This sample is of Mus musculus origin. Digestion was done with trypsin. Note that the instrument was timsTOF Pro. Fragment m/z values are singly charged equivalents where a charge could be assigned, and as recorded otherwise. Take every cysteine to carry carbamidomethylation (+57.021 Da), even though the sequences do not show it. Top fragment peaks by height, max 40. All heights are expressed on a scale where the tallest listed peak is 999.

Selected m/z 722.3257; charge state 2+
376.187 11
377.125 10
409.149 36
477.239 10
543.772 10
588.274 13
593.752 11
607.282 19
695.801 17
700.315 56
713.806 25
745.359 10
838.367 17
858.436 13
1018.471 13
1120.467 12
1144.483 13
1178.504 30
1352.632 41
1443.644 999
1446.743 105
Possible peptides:
1. TFCCLRETNSR - 0.90
PTMs: only the fixed ones
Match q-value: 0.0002
Protein match: Beta-defensin (Defb28, Q3V2L0)
Protein's organism: Mus musculus
Order not fixed by the main ion series: T1-C3, C4-R6, N9-R11
Labelled peaks:
y3: 376.187
y4: 477.239
b3: 409.149
b6: 838.367
y5-H2O: 588.274
y6-NH3: 745.359
y7-NH3: 858.436
y8-NH3: 1018.471
y9-NH3: 1178.504
parent-NH3 2+: 713.806
parent: 1443.644